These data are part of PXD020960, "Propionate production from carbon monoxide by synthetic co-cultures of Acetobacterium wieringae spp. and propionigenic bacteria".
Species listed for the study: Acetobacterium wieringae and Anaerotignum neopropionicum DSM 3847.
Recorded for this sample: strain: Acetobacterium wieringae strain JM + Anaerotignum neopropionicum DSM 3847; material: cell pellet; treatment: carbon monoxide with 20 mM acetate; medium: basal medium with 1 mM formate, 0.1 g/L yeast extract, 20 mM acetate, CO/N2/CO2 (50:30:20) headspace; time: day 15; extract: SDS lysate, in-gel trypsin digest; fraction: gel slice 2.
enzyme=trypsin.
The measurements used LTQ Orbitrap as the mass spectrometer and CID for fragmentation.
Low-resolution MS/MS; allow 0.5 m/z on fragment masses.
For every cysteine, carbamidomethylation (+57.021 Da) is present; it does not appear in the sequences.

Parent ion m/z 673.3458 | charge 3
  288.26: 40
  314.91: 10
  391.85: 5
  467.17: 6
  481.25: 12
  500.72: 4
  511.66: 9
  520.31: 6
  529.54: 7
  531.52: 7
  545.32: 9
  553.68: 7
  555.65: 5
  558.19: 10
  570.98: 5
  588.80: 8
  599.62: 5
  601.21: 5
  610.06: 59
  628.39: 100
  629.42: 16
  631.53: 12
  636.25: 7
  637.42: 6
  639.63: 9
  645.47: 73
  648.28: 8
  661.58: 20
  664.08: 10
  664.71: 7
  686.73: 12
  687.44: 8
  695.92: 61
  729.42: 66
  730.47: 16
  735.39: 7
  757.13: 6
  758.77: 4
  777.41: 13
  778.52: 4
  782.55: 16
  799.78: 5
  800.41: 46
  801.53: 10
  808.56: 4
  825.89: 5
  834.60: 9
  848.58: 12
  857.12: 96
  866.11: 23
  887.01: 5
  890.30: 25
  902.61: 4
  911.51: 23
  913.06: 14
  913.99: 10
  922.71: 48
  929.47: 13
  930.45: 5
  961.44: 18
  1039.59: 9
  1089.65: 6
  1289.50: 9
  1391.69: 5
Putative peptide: GFKSDIEIAQEATPQDIR (confidence 99%)
Precursor mass error: +1.9 ppm
Matched intensity: 73%
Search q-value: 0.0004
Observed mass: 2017.016 Da
Peak labels:
628.39: y5+
857.12: b16-H2O++
645.47: b12++
729.42: y6+
695.92: b13++
610.06: b11++
922.71: b17++
800.41: y7+
288.26: y2+
866.11: b16++
911.51: y8-H2O+
961.44: b9+
730.47: y6+ iso1
629.42: y5+ iso1
777.41: b7+
929.47: y8+
481.25: b9++
314.91: y5++
801.53: y7+ iso1
545.32: b10++
834.60: y15-H2O++
648.28: b6+
735.39: b14-H2O++
529.54: y9++
1089.65: b10+
520.31: y9-H2O++
930.45: y8+ iso1
808.56: b15++
778.52: b7+ iso1